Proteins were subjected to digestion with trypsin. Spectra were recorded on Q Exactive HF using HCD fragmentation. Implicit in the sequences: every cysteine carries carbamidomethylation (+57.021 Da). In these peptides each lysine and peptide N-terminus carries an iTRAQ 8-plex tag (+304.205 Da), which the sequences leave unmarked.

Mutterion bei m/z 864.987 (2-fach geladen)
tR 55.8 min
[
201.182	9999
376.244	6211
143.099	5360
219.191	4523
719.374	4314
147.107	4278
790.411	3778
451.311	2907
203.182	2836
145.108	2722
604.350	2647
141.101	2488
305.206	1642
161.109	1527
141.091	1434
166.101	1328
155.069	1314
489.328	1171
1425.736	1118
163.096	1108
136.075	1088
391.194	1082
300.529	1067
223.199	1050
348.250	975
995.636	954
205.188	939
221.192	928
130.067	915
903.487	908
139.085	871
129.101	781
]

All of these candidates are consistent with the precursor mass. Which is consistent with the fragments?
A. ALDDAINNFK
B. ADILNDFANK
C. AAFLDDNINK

Best fit: A

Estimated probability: 99%
Matched peaks:
y1 451.311
b1 376.244
b2 489.328
b3 604.350
b4 719.374
b5 790.411
b6 903.487
a1 348.250
whole tag 305.206